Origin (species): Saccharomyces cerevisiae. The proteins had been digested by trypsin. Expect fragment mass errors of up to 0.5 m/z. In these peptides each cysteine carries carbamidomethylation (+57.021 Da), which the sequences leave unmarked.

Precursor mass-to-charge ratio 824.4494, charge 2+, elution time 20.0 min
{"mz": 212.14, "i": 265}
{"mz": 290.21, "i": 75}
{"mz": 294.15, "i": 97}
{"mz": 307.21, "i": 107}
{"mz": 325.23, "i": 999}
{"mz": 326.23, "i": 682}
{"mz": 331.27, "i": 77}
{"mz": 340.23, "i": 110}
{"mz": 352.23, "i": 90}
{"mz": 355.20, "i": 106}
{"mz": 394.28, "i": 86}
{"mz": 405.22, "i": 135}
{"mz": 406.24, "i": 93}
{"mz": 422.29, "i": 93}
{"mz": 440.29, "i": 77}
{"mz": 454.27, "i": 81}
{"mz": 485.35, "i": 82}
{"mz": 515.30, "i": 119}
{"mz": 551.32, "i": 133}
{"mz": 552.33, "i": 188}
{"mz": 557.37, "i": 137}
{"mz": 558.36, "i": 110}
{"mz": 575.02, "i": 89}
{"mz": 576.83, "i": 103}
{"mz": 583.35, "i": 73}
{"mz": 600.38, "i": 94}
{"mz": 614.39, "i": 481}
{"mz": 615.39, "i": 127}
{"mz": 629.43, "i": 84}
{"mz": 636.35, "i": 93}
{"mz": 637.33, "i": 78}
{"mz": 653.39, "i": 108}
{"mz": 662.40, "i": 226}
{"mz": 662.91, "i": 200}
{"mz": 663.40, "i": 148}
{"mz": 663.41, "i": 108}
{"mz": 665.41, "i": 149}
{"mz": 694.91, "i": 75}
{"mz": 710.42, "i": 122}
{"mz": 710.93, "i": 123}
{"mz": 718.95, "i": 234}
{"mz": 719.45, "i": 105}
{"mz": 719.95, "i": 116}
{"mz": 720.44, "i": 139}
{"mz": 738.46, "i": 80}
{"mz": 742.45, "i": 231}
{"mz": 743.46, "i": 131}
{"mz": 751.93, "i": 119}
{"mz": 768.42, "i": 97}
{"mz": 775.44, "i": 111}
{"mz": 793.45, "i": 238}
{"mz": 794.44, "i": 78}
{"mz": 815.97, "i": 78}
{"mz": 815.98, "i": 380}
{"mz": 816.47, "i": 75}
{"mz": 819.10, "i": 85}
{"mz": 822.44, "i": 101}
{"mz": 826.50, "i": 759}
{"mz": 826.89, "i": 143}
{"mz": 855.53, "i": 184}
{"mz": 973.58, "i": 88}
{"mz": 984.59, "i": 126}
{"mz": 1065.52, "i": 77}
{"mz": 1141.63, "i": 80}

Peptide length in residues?
The peptide has 15 residues.

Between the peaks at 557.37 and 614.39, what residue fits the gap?
The gap equals 57.02 and corresponds to glycine (G), which has a residue mass of 57.02.

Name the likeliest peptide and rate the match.
PNLPELELQGPEALK
Chance of being right: 0.99

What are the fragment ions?
y3 +ALK (331.27) | y5 +PE (557.37) | y6 +G (614.39) | y7 +Q (742.45) | y8 +L (855.53) | y9 +E (984.59) | y12 2+ +PEL (662.40) | y13 2+ +L (718.95) | b2 +PN (212.14) | b3 +L (325.23) | b4 +P (422.29) | b5 +E (551.32) | b7 +LE (793.45) | b3-H2O (307.21) | b4-NH3 (405.22) | b7-H2O (775.44) | a4 (394.28) | a6 (636.35) | y6 M+1 (615.39) | y7 M+1 (743.46) | b7 M+1 (794.44)

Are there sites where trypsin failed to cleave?
None present.

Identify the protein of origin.
ATP synthase subunit H, mitochondrial (ATP14, Q12349), residues 69 to 83.

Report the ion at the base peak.
m/z 325.23 = b3; the first 3 residues (PNL), charge 1+.

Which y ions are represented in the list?
y3, y5, y6, y7, y8, y9, y12 and y13.